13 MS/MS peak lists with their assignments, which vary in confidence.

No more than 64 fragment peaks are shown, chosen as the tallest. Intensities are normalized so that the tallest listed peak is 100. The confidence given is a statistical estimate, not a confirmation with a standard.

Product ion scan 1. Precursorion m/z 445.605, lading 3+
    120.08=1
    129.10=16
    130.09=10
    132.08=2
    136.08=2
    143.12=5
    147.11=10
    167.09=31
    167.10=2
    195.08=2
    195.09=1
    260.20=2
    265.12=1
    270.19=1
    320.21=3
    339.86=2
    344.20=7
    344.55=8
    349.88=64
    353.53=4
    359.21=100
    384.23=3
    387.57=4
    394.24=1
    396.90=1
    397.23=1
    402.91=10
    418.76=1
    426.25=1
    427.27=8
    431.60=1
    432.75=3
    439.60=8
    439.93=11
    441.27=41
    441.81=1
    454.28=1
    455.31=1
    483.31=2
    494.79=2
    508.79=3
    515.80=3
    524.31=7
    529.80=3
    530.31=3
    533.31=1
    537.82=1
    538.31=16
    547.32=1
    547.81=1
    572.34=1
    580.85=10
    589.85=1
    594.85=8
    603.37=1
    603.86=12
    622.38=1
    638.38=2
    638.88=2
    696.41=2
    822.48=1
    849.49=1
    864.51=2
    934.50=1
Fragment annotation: 147.11 (y1 +K); 260.20 (y2 +I); 454.28 (y3 +H[Carbamidomethyl]); 696.41 (y5 +IE); 533.31 (y8++ +NVR); 589.85 (y9++ +I); 270.19 (b2 +RI); 384.23 (b3 +N); 483.31 (b4 +V); 320.21 (b5++ +R); 441.27 (b7++ +IE); 538.31 (b8++ +H[Carbamidomethyl]); 594.85 (b9++ +I); 129.10 (y1-H2O); 130.09 (y1-NH3); 580.85 (y9-H2O++); 622.38 (b5-NH3); 864.51 (b7-NH3); 432.75 (b7-NH3++); 529.80 (b8-NH3++); 439.60 (precursor-H2O+++); 439.93 (precursor-NH3+++)
Peptide call: RINVRIEH[Carbamidomethyl]IK (prob. 90%)
Elemental formula: C58H103N21O15; Calculated monoisotopic mass: 1333.7943 Da; Precursor neutral mass: 1333.793 Da

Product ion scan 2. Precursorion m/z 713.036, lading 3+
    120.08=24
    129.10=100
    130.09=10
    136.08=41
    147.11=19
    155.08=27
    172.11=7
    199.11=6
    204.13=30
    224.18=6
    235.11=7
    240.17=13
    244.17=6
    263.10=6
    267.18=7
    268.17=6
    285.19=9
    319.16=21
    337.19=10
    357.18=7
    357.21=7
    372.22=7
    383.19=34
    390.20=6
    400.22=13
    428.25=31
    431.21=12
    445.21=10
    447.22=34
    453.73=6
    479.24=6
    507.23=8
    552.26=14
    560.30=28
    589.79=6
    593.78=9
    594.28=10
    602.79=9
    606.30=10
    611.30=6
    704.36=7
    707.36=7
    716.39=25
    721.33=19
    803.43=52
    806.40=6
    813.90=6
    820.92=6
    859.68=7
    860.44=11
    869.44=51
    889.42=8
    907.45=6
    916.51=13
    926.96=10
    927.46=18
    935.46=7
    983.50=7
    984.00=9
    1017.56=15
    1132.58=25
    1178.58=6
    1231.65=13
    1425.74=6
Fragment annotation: 147.11 (y1 +K); 204.13 (y2 +G); 319.16 (y3 +D); 390.20 (y4 +A); 447.22 (y5 +G); 560.30 (y6 +L); 716.39 (y8 +GV); 803.43 (y9 +S); 916.51 (y10 +I); 1017.56 (y11 +T); 1132.58 (y12 +D); 1231.65 (y13 +V); 1425.74 (y15 +GH); 820.92 (y17++ +SQ); 869.44 (y18++ +P); 926.96 (y19++ +D); 983.50 (y20++ +I); 172.11 (b1 +[Carbamyl]-K); 285.19 (b2 +I); 400.22 (b3 +D); 453.73 (b8++); 611.30 (b11++ +VDT); 129.10 (y1-H2O); 130.09 (y1-NH3); 704.36 (y15-H2O++); 860.44 (y18-H2O++); 267.18 (b2-H2O); 268.17 (b2-NH3); 383.19 (b3-NH3); 889.42 (b8-NH3); 445.21 (b8-NH3++); 552.26 (b10-NH3++); 602.79 (b11-NH3++); 372.22 (a3); 707.36 (precursor-NH3+++); 357.18 (int(LGAD)); 357.21 (int(ISGV)); 507.23 (int(PSQGH)); 606.30 (int(PSQGHV)); 927.46 (y19++ isotope); 984.00 (y20++ isotope)
Peptide call: [Carbamyl]-KIDPSQGHVDTISGVLGADGK (prob. 90%)
Elemental formula: C90H149N27O33; Calculated monoisotopic mass: 2136.0811 Da; Precursor neutral mass: 2136.086 Da

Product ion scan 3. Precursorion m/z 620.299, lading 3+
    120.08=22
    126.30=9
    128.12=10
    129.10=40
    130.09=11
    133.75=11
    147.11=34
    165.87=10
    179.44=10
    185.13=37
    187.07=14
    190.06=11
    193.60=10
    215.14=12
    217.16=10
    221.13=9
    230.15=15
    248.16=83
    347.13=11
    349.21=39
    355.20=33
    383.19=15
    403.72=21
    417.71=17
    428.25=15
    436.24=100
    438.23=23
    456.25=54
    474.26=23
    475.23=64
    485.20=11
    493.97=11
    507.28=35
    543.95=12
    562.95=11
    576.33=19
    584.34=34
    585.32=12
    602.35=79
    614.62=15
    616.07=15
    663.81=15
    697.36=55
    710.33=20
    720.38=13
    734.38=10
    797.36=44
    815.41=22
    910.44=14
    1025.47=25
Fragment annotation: 147.11 (y1 +K); 710.33 (y6); 797.36 (y7 +S); 910.44 (y8 +L); 1025.47 (y9 +D); 815.41 (y14++); 543.95 (y14+++); 697.36 (b6); 417.71 (b7++ +H); 475.23 (b8++ +D); 129.10 (y1-H2O); 130.09 (y1-NH3); 614.62 (precursor-NH3+++); 720.38 (int(PRTLHD)); 120.08 (immonium F)
Peptide call: [Carbamyl]-GEPRTLHDLSC[Carbamidomethyl]QFGAK (prob. 25%)
Precursor neutral mass: 1857.875 Da

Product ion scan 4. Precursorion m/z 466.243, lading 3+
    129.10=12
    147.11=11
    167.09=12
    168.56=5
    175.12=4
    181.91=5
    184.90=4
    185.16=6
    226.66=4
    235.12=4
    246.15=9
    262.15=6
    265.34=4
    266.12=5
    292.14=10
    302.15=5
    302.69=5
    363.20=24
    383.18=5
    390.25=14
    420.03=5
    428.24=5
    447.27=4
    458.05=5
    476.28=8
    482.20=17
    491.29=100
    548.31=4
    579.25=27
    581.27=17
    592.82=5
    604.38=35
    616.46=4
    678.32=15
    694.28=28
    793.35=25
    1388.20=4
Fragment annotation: 147.11 (y1 +K); 390.25 (y3 +SR); 491.29 (y4 +T); 246.15 (y4++); 604.38 (y5 +I); 302.69 (y5++); 592.82 (y10++); 579.25 (b5); 694.28 (b6 +D); 793.35 (b7 +V); 129.10 (y1-H2O); 266.12 (int(H[Carbamidomethyl]A)); 292.14 (int(PH[Carbamidomethyl])); 482.20 (int(H[Carbamidomethyl]ATD)); 678.32 (int(PH[Carbamidomethyl]ATDV))
Peptide call: DPH[Carbamidomethyl]ATDVITSRK (prob. 35%) / [Carbamidomethyl]-DPHATDVITSRK (prob. 35%)
Precursor neutral mass: 1395.707 Da

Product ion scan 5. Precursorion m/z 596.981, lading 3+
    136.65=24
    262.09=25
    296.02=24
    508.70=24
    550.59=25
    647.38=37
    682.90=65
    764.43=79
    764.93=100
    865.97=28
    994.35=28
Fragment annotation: 647.38 (y10++); 682.90 (y11++ +A); 764.43 (y12++ +Y); 262.09 (b2 +TC[Carbamidomethyl]); 764.93 (y12++ isotope)
Peptide call: TC[Carbamidomethyl]YAQH[Carbamidomethyl]TQVRAIRK (prob. 35%)
Precursor neutral mass: 1787.921 Da

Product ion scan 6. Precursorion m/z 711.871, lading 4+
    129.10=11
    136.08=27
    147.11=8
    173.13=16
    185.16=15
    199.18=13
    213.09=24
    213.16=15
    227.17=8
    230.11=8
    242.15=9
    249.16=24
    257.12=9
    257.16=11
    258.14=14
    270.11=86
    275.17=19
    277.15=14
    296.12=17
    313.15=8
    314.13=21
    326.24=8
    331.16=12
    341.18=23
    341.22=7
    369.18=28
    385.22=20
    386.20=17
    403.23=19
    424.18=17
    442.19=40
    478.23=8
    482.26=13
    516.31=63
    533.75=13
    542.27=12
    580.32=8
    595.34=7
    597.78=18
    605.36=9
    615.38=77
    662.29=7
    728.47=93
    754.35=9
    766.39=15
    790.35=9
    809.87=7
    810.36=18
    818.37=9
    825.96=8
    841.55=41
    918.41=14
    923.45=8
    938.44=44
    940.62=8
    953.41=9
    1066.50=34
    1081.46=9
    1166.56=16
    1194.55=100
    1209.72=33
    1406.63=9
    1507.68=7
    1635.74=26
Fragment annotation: 147.11 (y1 +K); 275.17 (y2 +Q); 403.23 (y3 +Q); 516.31 (y4 +L); 615.38 (y5 +V); 728.47 (y6 +I); 841.55 (y7 +I); 940.62 (y8 +V); 1209.72 (y11 +PGD); 605.36 (y11++); 825.96 (y15++); 277.15 (b2 +IY); 580.32 (b4 +FR); 766.39 (b6 +GE); 938.44 (b8 +GD); 1066.50 (b9 +Q); 533.75 (b9++); 1194.55 (b10 +Q); 597.78 (b10++); 1406.63 (b12 +PD); 1507.68 (b13 +T); 754.35 (b13++); 1635.74 (b14 +Q); 818.37 (b14++); 129.10 (y1-H2O); 257.16 (y2-H2O); 258.14 (y2-NH3); 385.22 (y3-H2O); 386.20 (y3-NH3); 249.16 (a2); 1166.56 (a10); 185.16 (int(VI-CO)); 199.18 (int(II-CO)); 213.09 (int(PD)); 213.16 (int(VI)); 227.17 (int(II)); 230.11 (int(TQ)); 242.15 (int(LQ)); 257.12 (int(QQ)); 270.11 (int(PGD)); 296.12 (int(PDT-H2O)); 314.13 (int(PDT)); 326.24 (int(VII)); 341.22 (int(VLQ)); 369.18 (int(PGDV)); 442.19 (int(QPDT)); 482.26 (int(PGDVI)); 595.34 (int(PGDVII)); 136.08 (immonium Y)
Peptide call: IYFRGEGDQQPDTQPGDVIIVLQQK (prob. 99%)
Elemental formula: C126H198N34O41; Calculated monoisotopic mass: 2843.4454 Da; Precursor neutral mass: 2843.455 Da

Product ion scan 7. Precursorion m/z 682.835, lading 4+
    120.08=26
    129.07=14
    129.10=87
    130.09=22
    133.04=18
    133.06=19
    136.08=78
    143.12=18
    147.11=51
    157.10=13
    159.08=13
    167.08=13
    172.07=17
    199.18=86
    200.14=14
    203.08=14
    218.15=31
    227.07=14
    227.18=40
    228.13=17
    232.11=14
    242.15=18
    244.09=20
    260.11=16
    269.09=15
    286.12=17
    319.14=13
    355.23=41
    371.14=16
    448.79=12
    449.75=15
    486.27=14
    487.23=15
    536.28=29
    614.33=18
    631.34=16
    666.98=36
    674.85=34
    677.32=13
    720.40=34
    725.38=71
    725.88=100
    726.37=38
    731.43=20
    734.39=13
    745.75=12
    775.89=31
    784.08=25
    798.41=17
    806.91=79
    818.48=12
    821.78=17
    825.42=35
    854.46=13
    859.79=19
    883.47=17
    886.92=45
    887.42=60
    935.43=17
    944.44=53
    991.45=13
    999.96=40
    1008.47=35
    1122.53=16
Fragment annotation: 147.11 (y1 +K); 218.15 (y2 +A); 536.28 (y5 +GNF); 631.34 (y13++); 674.85 (y14++ +S); 725.38 (y15++ +T); 806.91 (y16++ +Y); 886.92 (y17++ +C[Carbamidomethyl]); 944.44 (y18++ +D); 1008.47 (y19++ +Q); 227.18 (b2 +LL); 355.23 (b3 +Q); 486.27 (b4 +M); 614.33 (b6 +AG); 129.10 (y1-H2O); 130.09 (y1-NH3); 200.14 (y2-H2O); 935.43 (y18-H2O++); 999.96 (y19-NH3++); 199.18 (a2); 129.07 (int(AG)); 157.10 (int(GV)); 159.08 (int(SA)); 172.07 (int(GN)); 203.08 (int(MA)); 228.13 (int(VQ)); 232.11 (int(QM-CO)); 242.15 (int(LQ)); 244.09 (int(QD)); 260.11 (int(QM)); 319.14 (int(GNF)); 120.08 (immonium F); 133.04 (immonium C(cam)); 136.08 (immonium Y); 725.88 (y15++ isotope); 887.42 (y17++ isotope)
Peptide call: LLQMAGVQDC[Carbamidomethyl]YTSARGST[Dehydrated]GTLGNFAK (prob. 30%) / LLQMAGVQDC[Carbamidomethyl]YTSARGSTGT[Dehydrated]LGNFAK (prob. 30%) / LLQMAGVQDC[Carbamidomethyl]YTSARGS[Dehydrated]TGTLGNFAK (prob. 20%)
Precursor neutral mass: 2727.311 Da

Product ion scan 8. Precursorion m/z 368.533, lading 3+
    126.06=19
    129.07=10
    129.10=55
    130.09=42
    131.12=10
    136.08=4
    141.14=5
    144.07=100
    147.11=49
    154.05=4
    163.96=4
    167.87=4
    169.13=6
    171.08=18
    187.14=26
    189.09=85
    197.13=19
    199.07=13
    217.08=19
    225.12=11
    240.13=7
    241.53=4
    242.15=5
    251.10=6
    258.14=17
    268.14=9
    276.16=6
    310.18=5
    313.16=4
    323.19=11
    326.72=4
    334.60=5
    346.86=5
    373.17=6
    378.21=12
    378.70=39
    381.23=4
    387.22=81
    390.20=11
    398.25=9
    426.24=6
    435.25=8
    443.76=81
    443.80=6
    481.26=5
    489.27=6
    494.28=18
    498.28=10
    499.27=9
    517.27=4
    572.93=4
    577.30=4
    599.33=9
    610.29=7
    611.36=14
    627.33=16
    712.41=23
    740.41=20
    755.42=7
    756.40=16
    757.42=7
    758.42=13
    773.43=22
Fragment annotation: 147.11 (y1 +K); 276.16 (y2 +E); 390.20 (y3 +N); 489.27 (y4 +V); 323.19 (y5++ +R); 773.43 (y6 +Q); 387.22 (y6++); 443.76 (y7++ +L); 494.28 (y8++ +T); 217.08 (b2 +DT); 129.10 (y1-H2O); 130.09 (y1-NH3); 258.14 (y2-H2O); 373.17 (y3-NH3); 755.42 (y6-H2O); 756.40 (y6-NH3); 378.21 (y6-H2O++); 378.70 (y6-NH3++); 435.25 (y7-NH3++); 199.07 (b2-H2O); 189.09 (a2); 242.15 (int(LQ)); 398.25 (int(LQR)); 498.28 (int(QRVN))
Peptide call: DTLQRVNEK at M+1 (prob. 99%)
Elemental formula: C45H79N15O17; Calculated monoisotopic mass: 1101.5778 Da; Precursor neutral mass: 1102.577 Da (M+1 peak)

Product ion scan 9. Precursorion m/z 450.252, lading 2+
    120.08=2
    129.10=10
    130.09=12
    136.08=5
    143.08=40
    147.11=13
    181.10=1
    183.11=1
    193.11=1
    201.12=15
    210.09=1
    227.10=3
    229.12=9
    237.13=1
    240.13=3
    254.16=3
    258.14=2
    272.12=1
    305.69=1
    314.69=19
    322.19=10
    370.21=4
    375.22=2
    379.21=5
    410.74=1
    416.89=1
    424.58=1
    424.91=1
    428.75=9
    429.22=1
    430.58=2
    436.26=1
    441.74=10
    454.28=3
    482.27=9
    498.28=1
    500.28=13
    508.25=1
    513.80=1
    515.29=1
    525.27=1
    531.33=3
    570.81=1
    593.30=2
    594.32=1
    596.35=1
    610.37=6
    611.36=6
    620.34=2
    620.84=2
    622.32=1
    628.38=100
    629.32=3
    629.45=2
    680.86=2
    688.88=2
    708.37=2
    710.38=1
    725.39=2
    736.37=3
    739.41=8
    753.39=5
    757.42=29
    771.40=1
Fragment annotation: 147.11 (y1 +K); 375.22 (y3 +VE); 531.33 (y4 +R); 628.38 (y5 +P); 314.69 (y5++); 757.42 (y6 +E); 379.21 (y6++); 143.08 (b1 +[Carbamyl]-V); 272.12 (b2 +E); 525.27 (b4 +PR); 753.39 (b6 +VE); 129.10 (y1-H2O); 130.09 (y1-NH3); 258.14 (y2-H2O); 610.37 (y5-H2O); 305.69 (y5-H2O++); 739.41 (y6-H2O); 370.21 (y6-H2O++); 508.25 (b4-NH3); 736.37 (b6-NH3); 725.39 (a6); 441.74 (precursor-NH3++); 201.12 (int(VE-CO)); 227.10 (int(EP)); 229.12 (int(VE)); 254.16 (int(PR)); 482.27 (int(EPRV))
Peptide call: [Carbamyl]-VEPRVEK (prob. 85%)
Elemental formula: C38H66N12O13; Calculated monoisotopic mass: 898.4872 Da; Precursor neutral mass: 898.489 Da

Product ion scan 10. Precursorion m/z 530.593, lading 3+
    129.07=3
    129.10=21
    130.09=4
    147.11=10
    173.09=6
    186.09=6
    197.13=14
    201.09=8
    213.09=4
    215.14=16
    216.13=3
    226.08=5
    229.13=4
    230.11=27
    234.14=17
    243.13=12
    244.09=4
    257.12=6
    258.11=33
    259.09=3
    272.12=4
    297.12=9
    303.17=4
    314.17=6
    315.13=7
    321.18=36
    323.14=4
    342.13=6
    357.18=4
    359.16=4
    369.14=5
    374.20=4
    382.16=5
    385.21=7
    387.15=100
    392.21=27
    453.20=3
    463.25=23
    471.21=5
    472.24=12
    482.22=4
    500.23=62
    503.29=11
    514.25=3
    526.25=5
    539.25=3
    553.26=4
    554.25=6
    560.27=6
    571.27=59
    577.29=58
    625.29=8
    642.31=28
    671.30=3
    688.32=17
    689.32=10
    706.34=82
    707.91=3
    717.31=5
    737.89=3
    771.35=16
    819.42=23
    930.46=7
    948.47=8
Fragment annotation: 147.11 (y1 +K); 234.14 (y2 +S); 321.18 (y3 +S); 392.21 (y4 +A); 463.25 (y5 +A); 577.29 (y6 +N); 706.34 (y7 +E); 819.42 (y8 +I); 948.47 (y9 +E); 129.07 (b1 +[Carbamidomethyl]-A); 258.11 (b2 +E); 387.15 (b3 +E); 500.23 (b4 +I); 571.27 (b5 +A); 642.31 (b6 +A); 771.35 (b7 +E); 129.10 (y1-H2O); 130.09 (y1-NH3); 216.13 (y2-H2O); 303.17 (y3-H2O); 374.20 (y4-H2O); 560.27 (y6-NH3); 688.32 (y7-H2O); 689.32 (y7-NH3); 930.46 (y9-H2O); 369.14 (b3-H2O); 482.22 (b4-H2O); 553.26 (b5-H2O); 230.11 (a2); 359.16 (a3); 472.24 (a4); 173.09 (int(AE-CO)); 186.09 (int(NA)); 201.09 (int(AE)); 215.14 (int(EI-CO)); 226.08 (int(EN-H2O)); 243.13 (int(EI)); 244.09 (int(EN)); 257.12 (int(NAA)); 259.09 (int(EE)); 272.12 (int(AAE)); 297.12 (int(ENA-H2O)); 314.17 (int(EIA)); 315.13 (int(ENA)); 357.18 (int(IEN)); 385.21 (int(EIAA))
Peptide call: [Carbamidomethyl]-AEEIAAEIENAASSK (prob. 85%)
Elemental formula: C65H108N18O28; Calculated monoisotopic mass: 1588.7580 Da; Precursor neutral mass: 1588.757 Da

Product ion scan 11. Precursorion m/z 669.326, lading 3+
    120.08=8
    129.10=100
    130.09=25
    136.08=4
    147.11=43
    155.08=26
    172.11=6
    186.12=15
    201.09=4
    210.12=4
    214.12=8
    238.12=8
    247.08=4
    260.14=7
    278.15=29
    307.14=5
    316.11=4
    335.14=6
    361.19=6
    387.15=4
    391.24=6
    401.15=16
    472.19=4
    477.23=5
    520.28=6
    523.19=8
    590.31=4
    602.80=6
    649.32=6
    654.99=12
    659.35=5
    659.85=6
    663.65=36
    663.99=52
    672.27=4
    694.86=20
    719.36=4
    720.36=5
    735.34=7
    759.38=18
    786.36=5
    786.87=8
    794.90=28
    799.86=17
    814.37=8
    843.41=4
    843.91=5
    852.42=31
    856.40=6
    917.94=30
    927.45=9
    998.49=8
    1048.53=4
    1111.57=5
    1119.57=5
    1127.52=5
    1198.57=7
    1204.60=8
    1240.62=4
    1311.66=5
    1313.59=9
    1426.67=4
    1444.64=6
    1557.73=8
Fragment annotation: 147.11 (y1 +K); 278.15 (y2 +M); 391.24 (y3 +L); 520.28 (y4 +E); 649.32 (y5 +E); 720.36 (y6 +A); 1204.60 (y10); 602.80 (y10++); 659.35 (y11++ +I); 694.86 (y12++ +A); 759.38 (y13++ +E); 794.90 (y14++ +A); 852.42 (y15++ +D); 917.94 (y16++ +M); 172.11 (b1 +[Carbamyl]-K); 129.10 (y1-H2O); 130.09 (y1-NH3); 260.14 (y2-H2O); 843.41 (y15-H2O++); 401.15 (b3-NH3); 472.19 (b4-NH3); 672.27 (b6-NH3); 735.34 (b13-NH3++); 799.86 (b14-NH3++); 663.65 (precursor-NH3+++); 201.09 (int(AE)); 247.08 (int(MD)); 316.11 (int(DAE)); 387.15 (int(DAEA)); 659.85 (y11++ isotope); 663.99 (precursor-NH3+++ isotope); 843.91 (y15-H2O++ isotope)
Peptide call: [Carbamyl]-KMDAEAIAQREAEELMK (prob. 90%)
Elemental formula: C82H140N24O30S2; Calculated monoisotopic mass: 2004.9609 Da; Precursor neutral mass: 2004.956 Da

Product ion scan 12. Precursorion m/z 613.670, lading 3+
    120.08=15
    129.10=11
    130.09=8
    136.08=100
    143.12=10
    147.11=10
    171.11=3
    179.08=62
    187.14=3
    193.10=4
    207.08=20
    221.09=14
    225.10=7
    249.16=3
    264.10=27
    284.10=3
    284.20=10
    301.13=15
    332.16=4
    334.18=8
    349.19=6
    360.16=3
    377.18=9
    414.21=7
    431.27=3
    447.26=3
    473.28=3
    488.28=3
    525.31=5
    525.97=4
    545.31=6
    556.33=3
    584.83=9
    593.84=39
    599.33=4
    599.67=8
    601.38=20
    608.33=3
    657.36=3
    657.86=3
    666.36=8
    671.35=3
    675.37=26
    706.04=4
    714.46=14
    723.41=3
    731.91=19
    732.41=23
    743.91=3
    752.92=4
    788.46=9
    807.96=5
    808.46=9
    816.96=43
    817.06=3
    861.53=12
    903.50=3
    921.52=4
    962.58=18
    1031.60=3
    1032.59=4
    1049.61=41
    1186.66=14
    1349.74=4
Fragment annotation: 147.11 (y1 +K); 601.38 (y6); 714.46 (y7 +I); 861.53 (y8 +F); 431.27 (y8++); 962.58 (y9 +T); 1049.61 (y10 +S); 525.31 (y10++); 1186.66 (y11 +H); 593.84 (y11++); 1349.74 (y12 +Y); 675.37 (y12++); 731.91 (y13++ +L); 488.28 (y13+++); 788.46 (y14++ +L); 525.97 (y14+++); 816.96 (y15++ +G); 207.08 (b1 +[Carbamyl]-Y); 264.10 (b2 +G); 377.18 (b3 +L); 129.10 (y1-H2O); 130.09 (y1-NH3); 473.28 (y9-NH3++); 1031.60 (y10-H2O); 1032.59 (y10-NH3); 584.83 (y11-H2O++); 666.36 (y12-H2O++); 807.96 (y15-H2O++); 808.46 (y15-NH3++); 179.08 (a1); 349.19 (a3); 143.12 (int(GL-CO)); 171.11 (int(GL)); 225.10 (int(HS)); 284.20 (int(GLL)); 301.13 (int(YH)); 414.21 (int(LYH)); 447.26 (int(GLLY)); 120.08 (immonium F); 136.08 (immonium Y); 732.41 (y13++ isotope)
Peptide call: [Carbamyl]-YGLLYHSTFIGRAGLK (prob. 85%)
Elemental formula: C86H131N23O22; Calculated monoisotopic mass: 1837.9839 Da; Precursor neutral mass: 1837.988 Da

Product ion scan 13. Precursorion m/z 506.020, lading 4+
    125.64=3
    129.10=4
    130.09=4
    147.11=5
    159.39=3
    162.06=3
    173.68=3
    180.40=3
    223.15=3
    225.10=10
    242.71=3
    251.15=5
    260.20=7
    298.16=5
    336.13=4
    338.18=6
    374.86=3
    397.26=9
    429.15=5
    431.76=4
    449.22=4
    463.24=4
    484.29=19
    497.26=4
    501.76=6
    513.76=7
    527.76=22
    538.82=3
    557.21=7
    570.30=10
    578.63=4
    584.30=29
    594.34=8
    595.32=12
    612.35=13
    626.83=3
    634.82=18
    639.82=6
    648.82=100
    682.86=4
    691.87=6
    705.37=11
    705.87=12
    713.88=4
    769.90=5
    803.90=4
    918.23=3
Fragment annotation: 147.11 (y1 +K); 260.20 (y2 +L); 397.26 (y3 +H); 484.29 (y4 +S); 612.35 (y5 +Q); 429.15 (b3 +C[Pyro-carbamidomethyl]ER); 557.21 (b4 +Q); 463.24 (b7++ +VLR); 527.76 (b8++ +E); 584.30 (b9++ +I); 648.82 (b10++ +E); 705.37 (b11++ +I); 129.10 (y1-H2O); 130.09 (y1-NH3); 594.34 (y5-H2O); 595.32 (y5-NH3); 298.16 (y5-NH3++); 639.82 (b10-H2O++); 803.90 (b13-H2O++); 501.76 (precursor-NH3++++); 223.15 (int(HL-CO)); 225.10 (int(SH)); 251.15 (int(HL)); 338.18 (int(SHL)); 705.87 (b11++ isotope)
Peptide call: C[Pyro-carbamidomethyl]ERQVLREIEIQSHLK (prob. 70%)
Precursor neutral mass: 2020.051 Da

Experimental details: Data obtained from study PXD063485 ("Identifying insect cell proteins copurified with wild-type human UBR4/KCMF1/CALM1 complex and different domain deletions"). Source species: Trichoplusia ni. Sample details: strain: High Five cells; material: purified recombinant human UBR4/KCMF1/CALM1 complex with copurified insect proteins; extract: HisTrap affinity and size-exclusion purification. Digestion enzyme: trypsin. The instrument in this experiment was Orbitrap Exploris 480; ions were fragmented by HCD.